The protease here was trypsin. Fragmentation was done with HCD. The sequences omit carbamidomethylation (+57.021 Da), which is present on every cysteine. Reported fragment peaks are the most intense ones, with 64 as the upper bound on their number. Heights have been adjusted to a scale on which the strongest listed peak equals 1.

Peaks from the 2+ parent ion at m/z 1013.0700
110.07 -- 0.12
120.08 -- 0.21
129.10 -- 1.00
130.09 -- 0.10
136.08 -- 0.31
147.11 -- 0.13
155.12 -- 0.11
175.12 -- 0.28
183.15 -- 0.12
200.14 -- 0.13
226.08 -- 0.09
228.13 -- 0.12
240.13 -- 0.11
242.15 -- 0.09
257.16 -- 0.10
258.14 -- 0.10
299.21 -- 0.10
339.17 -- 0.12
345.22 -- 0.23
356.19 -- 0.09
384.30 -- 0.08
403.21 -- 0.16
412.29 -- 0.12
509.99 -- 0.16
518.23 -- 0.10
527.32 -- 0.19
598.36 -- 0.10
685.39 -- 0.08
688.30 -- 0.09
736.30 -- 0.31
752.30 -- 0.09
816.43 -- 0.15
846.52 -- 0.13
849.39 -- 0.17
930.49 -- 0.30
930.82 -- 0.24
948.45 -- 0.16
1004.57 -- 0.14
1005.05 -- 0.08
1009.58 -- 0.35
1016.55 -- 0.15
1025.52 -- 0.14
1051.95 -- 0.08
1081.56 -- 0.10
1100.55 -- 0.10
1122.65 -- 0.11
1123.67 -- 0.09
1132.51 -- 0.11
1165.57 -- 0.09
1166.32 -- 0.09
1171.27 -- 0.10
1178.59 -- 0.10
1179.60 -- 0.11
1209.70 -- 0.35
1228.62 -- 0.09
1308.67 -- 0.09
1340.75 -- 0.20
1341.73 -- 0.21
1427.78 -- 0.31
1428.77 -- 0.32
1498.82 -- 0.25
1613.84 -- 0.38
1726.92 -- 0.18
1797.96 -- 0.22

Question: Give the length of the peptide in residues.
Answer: It contains 18 residues.

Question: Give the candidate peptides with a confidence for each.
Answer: KVAIDASMSIYQFLIAVR [probable]

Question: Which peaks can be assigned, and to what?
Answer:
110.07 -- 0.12 n/a
120.08 -- 0.21 immonium F
129.10 -- 1.00 n/a
130.09 -- 0.10 n/a
136.08 -- 0.31 immonium Y
147.11 -- 0.13 n/a
155.12 -- 0.11 n/a
175.12 -- 0.28 y1
183.15 -- 0.12 n/a
200.14 -- 0.13 n/a
226.08 -- 0.09 n/a
228.13 -- 0.12 n/a
240.13 -- 0.11 n/a
242.15 -- 0.09 n/a
257.16 -- 0.10 y2-NH3
258.14 -- 0.10 n/a
299.21 -- 0.10 b3
339.17 -- 0.12 n/a
345.22 -- 0.23 y3
356.19 -- 0.09 n/a
384.30 -- 0.08 a4
403.21 -- 0.16 n/a
412.29 -- 0.12 b4
509.99 -- 0.16 n/a
518.23 -- 0.10 n/a
527.32 -- 0.19 b5
598.36 -- 0.10 b6
685.39 -- 0.08 b7
688.30 -- 0.09 n/a
736.30 -- 0.31 n/a
752.30 -- 0.09 n/a
816.43 -- 0.15 b8
846.52 -- 0.13 y7
849.39 -- 0.17 n/a
930.49 -- 0.30 n/a
930.82 -- 0.24 n/a
948.45 -- 0.16 n/a
1004.57 -- 0.14 n/a
1005.05 -- 0.08 n/a
1009.58 -- 0.35 y8
1016.55 -- 0.15 b10
1025.52 -- 0.14 n/a
1051.95 -- 0.08 n/a
1081.56 -- 0.10 n/a
1100.55 -- 0.10 n/a
1122.65 -- 0.11 y9
1123.67 -- 0.09 n/a
1132.51 -- 0.11 n/a
1165.57 -- 0.09 n/a
1166.32 -- 0.09 n/a
1171.27 -- 0.10 n/a
1178.59 -- 0.10 n/a
1179.60 -- 0.11 b11
1209.70 -- 0.35 y10
1228.62 -- 0.09 n/a
1308.67 -- 0.09 n/a
1340.75 -- 0.20 y11
1341.73 -- 0.21 n/a
1427.78 -- 0.31 y12
1428.77 -- 0.32 y12 iso1
1498.82 -- 0.25 y13
1613.84 -- 0.38 y14
1726.92 -- 0.18 y15
1797.96 -- 0.22 y16

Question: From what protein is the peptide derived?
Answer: Flap endonuclease 1 (FEN1, P39748), residues 30 to 47.

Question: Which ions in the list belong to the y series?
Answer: y1, y3, y7, y8, y9, y10, y11, y12, y13, y14, y15 and y16.

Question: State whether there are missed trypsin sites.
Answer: The count is 1, after K1.